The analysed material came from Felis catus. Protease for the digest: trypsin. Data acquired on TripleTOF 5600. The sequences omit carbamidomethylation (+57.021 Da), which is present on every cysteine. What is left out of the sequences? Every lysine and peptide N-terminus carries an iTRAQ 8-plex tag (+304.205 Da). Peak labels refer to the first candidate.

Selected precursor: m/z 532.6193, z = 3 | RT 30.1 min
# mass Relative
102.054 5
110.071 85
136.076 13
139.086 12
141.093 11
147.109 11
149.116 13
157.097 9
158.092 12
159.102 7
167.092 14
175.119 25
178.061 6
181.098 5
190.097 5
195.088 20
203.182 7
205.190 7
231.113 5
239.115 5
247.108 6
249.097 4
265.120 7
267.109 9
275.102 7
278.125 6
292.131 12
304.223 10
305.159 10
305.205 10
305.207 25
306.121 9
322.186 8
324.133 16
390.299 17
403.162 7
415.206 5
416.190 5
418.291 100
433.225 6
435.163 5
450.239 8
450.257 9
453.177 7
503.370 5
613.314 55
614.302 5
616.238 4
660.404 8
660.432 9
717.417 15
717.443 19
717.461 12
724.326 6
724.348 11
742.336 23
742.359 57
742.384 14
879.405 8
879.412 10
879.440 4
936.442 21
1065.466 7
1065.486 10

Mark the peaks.
y1 at 175.119, y2 at 322.186, y3 at 450.239, y4 at 613.314, y5 at 742.359, y6 at 879.412, y7 at 936.442, y8 at 1065.466, b1 at 418.291, b3 at 660.432, b4 at 717.443, y1-17 at 158.092, y2-17 at 305.159, y3-17 at 433.225, y5-18 at 724.348, a1 at 390.299, internal GH-28 at 167.092, internal GH at 195.088, internal HE-28 at 239.115, internal HE-18 at 249.097, internal HE at 267.109, internal YQ at 292.131, immonium E at 102.054, immonium H at 110.071, immonium Y at 136.076

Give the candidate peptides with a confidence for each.
LIEGHEYQFR, probability 99%

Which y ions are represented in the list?
y1, y2, y3, y4, y5, y6, y7 and y8.